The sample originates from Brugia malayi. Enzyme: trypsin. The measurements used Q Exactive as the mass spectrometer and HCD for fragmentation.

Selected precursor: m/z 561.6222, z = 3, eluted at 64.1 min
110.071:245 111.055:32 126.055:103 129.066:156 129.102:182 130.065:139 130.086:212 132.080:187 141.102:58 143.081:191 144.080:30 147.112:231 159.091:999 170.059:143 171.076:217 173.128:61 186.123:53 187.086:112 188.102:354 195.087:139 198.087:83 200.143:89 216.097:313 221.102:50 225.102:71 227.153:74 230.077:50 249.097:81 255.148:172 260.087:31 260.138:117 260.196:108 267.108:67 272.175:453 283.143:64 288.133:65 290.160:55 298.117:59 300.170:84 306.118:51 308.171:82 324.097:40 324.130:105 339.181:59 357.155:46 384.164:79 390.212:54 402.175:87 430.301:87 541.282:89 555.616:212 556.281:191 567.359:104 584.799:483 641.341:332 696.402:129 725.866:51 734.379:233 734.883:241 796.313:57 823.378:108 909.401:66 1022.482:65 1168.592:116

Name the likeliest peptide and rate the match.
NTWISGDNVEHGIIK, probability 99%

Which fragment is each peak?
159.091: immonium W; 584.799: y11(2+); 272.175: internal WI-CO; 188.102: a2; 641.341: y12(2+); 216.097: b2; 110.071: immonium H; 734.883: y13(2+)+i; 734.379: y13(2+); 147.112: y1; 130.086: y1-NH3; 555.616: precursor-H2O(3+); 129.102: y1-H2O; 195.087: internal HG; 696.402: y6; 260.138: internal TW-CO; 1168.592: y11; 260.196: y2; 324.130: internal EHG; 567.359: y5; 541.282: y10(2+); 430.301: y4; 402.175: b3; 300.170: internal WI; 198.087: b2-H2O; 308.171: internal HGI; 249.097: internal EH-H2O; 384.164: b3-H2O; 267.108: internal EH; 288.133: internal TW; 306.118: internal EHG-H2O; 725.866: y13-NH3(2+); 230.077: internal DN; 260.087: internal SGD

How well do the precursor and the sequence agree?
Compared with the calculated m/z (561.6214), the error amounts to +1.4 ppm.

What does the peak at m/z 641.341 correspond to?
The peak at m/z 641.341 is y12(2+): the last 12 residues (ISGDNVEHGIIK), charge 2+.

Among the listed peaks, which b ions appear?
b2 and b3.